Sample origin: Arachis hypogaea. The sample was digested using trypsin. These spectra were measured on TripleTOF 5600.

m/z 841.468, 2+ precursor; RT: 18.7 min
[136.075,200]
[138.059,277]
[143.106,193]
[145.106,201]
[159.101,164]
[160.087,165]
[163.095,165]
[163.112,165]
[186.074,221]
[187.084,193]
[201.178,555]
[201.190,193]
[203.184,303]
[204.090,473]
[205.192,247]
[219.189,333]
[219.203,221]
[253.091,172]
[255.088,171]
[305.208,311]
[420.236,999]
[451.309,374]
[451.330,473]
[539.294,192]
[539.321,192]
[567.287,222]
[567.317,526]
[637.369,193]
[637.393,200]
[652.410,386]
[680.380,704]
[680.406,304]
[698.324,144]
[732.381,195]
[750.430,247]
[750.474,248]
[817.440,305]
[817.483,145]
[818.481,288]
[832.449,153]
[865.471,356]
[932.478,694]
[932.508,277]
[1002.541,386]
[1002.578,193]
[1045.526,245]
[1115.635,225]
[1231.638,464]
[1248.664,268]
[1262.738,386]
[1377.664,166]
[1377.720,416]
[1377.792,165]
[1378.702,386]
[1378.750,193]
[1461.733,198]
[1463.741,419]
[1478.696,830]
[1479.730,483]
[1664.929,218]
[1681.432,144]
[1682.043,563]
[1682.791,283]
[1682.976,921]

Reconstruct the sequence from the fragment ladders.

Precursor (2+) at m/z 841.468: neutral mass 1680.921 Da.

y series | from C-terminus | start H2O + H+ (19.018):
y 637.393: +618.375 = a gap consistent with K(+304.21) + W
y 750.474: +113.081 = L/I
y 1002.541: +252.067 = a gap consistent with D + H
y 1115.635: +113.094 = L/I
From the final y ion to the whole peptide (MH+): 566.29 = a gap consistent with D + F, or M + M, after taking off the terminal +304.21

b-ion ladder, read starting at the N-terminus, from a single proton (1.007):
b1 420.236: +419.229 = D with the terminal +304.21
b2 567.317: +147.081 = F
b4 817.440: +250.123 = a gap consistent with H + L/I
b5 932.478: +115.038 = D
b 1231.638: +299.160 = a gap consistent with L/I + W
Gap between the last b ion and the whole peptide (MH+, less water): 432.28 = K(+304.21)

Given the precursor mass, the b ion at 817.440 and the y ion at 1002.541 break bonds that are 137.05 apart: H
Given the precursor mass, the b ion at 1231.638 and the y ion at 637.393 break bonds that are 186.10 apart: a gap consistent with W, or S + V

What the steps support is (+304.21)-DFLHDL[186.10 Da]K(+304.21); they leave the rest open. Each L may be isoleucine.

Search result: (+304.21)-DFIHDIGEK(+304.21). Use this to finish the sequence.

GE accounts for the 186.10 gap (calc. 186.064).
Peptide mass: 1680.930 Da (calculated).

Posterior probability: 99%
Explained peaks: 420.236 [b1+]; 539.321 [a2+]; 567.317 [b2+]; 637.393 [y3+]; 652.410 [a3+]; 680.380 [b3+]; 750.474 [y4+]; 817.440 [b4+]; 932.478 [b5+]; 1002.541 [y6+]; 1115.635 [y7+]; 1231.638 [b8+]